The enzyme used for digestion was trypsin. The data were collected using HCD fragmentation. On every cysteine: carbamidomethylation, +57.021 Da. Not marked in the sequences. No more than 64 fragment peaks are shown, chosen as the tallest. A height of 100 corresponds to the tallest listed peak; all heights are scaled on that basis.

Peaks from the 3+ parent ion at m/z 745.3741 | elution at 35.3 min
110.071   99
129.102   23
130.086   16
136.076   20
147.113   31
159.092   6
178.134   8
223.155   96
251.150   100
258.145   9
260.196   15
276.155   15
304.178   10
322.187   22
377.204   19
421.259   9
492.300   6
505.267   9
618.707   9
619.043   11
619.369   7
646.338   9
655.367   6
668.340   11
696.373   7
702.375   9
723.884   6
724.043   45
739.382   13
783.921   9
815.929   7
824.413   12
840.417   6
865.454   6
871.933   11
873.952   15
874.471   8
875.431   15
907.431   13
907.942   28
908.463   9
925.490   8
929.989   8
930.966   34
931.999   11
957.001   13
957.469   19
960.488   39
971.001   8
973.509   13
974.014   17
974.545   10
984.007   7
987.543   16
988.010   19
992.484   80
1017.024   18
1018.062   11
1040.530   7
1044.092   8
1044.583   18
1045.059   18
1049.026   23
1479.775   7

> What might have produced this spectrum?
HLAVAYFQRGM[Oxidation]LYYQTEK
Match confidence: 99%

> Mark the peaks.
147.113  y1 +K
276.155  y2 +E
377.204  y3 +T
505.267  y4 +Q
907.431  y14^2+
992.484  y16^2+ +AV
1049.026  y17^2+ +L
251.150  b2 +HL
322.187  b3 +A
421.259  b4 +V
492.300  b5 +A
655.367  b6 +Y
702.375  b12^2+
129.102  y1-H2O
130.086  y1-NH3
258.145  y2-H2O
875.431  y14-CH4SO^2+
960.488  y16-CH4SO^2+
1017.024  y17-CH4SO^2+
304.178  b3-H2O
223.155  a2
724.043  parent-CH4SO^3+
739.382  parent-H2O^3+
110.071  Imm-H
136.076  Imm-Y